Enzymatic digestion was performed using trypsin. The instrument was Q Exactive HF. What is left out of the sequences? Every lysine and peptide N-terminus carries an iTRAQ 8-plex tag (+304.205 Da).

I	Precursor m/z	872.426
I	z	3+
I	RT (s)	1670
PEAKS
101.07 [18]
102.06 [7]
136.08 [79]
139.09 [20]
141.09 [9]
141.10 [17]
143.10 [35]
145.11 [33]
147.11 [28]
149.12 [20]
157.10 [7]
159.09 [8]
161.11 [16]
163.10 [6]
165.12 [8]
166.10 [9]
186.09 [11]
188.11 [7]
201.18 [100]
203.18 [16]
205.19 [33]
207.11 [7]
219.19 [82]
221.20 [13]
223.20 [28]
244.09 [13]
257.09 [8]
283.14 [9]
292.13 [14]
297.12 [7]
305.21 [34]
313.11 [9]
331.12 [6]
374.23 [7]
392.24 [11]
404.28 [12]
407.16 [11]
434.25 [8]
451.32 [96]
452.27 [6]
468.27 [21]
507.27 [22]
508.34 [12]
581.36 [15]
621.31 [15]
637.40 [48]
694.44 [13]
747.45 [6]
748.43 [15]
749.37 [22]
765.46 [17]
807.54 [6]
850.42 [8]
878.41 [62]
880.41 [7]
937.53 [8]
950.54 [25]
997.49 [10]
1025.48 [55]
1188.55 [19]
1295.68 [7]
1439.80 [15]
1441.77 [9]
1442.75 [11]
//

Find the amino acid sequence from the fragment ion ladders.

For precursor m/z 872.426 and charge 3+: neutral mass 2614.256 Da.

y series (read from the C-terminus; start 19.018, water plus a proton):
y1 451.32: +432.30 = K(+304.21)
y2 637.40: +186.08 = W
y3 765.46: +128.06 = Q
y5 950.54: +185.08 = a gap (could be A + N, or G + Q, in either order)
Difference between MH+ and the last y ion: 1664.72 = a stretch that the mass alone does not identify

b series, read from the N-terminus, starting from a proton (1.007):
b1 392.24: +391.23 = S with the terminal +304.21
b2 507.27: +115.03 = D
b3 621.31: +114.04 = N
b4 749.37: +128.06 = Q
b5 878.41: +129.04 = E
b6 1025.48: +147.07 = F
b7 1188.55: +163.07 = Y

Between the cleavages of b 1188.55 and y 950.54, by the precursor mass: 477.18 = a stretch that the mass alone does not identify

These steps get as far as SDNQEFY(477.18 Da)(185.08 Da)QWK, leaving the gaps open.

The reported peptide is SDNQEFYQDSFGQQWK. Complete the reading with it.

477.18 = QDSF (calculated 477.186)
185.08 = GQ (calculated 185.080)
Peptide mass: 2614.255 Da (calculated).

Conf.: almost certain
Peak assignments:
- 101.07: immonium Q
- 102.06: immonium E
- 136.08: immonium Y
- 159.09: immonium W
- 292.13: internal-SFG
- 305.21: intact tag
- 313.11: internal-QDS-H2O
- 331.12: internal-QDS
- 392.24: b1
- 407.16: internal-YQD
- 451.32: y1
- 507.27: b2
- 621.31: b3
- 637.40: y2
- 747.45: y3-H2O
- 748.43: y3-NH3
- 749.37: b4
- 765.46: y3
- 850.42: a5
- 878.41: b5
- 950.54: y5
- 997.49: a6
- 1025.48: b6
- 1188.55: b7